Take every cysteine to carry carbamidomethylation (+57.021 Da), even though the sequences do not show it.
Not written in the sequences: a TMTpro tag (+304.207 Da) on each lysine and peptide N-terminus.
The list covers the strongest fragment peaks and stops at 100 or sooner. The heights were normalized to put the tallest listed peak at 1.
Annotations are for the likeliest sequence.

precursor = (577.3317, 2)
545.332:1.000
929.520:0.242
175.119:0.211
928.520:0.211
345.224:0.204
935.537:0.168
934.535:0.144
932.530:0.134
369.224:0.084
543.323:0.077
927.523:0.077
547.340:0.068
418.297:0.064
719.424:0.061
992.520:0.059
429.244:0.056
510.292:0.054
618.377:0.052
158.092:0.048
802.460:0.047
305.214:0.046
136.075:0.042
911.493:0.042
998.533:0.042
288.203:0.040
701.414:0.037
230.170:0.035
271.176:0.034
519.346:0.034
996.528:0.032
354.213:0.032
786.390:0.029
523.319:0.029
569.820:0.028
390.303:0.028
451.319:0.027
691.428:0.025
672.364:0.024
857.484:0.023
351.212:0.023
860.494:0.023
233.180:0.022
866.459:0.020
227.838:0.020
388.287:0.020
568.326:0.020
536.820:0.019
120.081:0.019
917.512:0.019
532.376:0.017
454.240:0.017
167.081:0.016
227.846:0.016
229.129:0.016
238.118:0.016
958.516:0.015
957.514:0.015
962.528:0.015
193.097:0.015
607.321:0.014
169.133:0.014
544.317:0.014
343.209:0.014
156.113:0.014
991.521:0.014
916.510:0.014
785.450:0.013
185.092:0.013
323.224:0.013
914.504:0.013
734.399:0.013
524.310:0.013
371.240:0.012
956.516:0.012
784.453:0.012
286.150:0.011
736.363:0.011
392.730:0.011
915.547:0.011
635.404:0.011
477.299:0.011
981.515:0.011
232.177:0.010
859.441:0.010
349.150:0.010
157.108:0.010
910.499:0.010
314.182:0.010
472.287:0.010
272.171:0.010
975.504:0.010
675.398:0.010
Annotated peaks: y1 +R = 175.12; y2 +L = 288.20; y5 +ATM(ox) = 607.32; y6 +E = 736.36; b1 +L = 418.30; b2 +E = 547.34; b3 +A = 618.38; b4 +T = 719.42; b5 +M(ox) = 866.46; y1-H2O = 157.11; y1-NH3 = 158.09; y2-NH3 = 271.18; y3-CH4SO = 371.24; y4-CH4SO = 472.29; y5-CH4SO = 543.32; y6-CH4SO = 672.36; b4-H2O = 701.41; b5-CH4SO = 802.46; b6-CH4SO = 915.55; a1 = 390.30; a2 = 519.35; a4 = 691.43; precursor-CH4SO^2 = 545.33; precursor-H2O^2 = 568.33; whole tag = 305.21
Candidates, best first:
1. LEATM(ox)LR - secure
Mods: oxidation on M5
Elemental formula: C43[13C]7H89N11[15N]2O15S
Theoretical neutral mass: 1152.6497 Da
Precursor mass error: -0.8 ppm
Bond coverage: 6 of 6
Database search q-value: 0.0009
Protein: Transducin beta-like protein 3 (TBL3, Q12788)
Residues: 699-705
Neutral mass: 1152.649 Da
Order taken from the database: none

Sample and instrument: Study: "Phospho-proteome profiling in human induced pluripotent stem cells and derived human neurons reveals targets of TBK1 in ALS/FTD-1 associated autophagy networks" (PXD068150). Taxonomy: Homo sapiens. The peptides come from proteins digested with trypsin. The fragments were produced by HCD.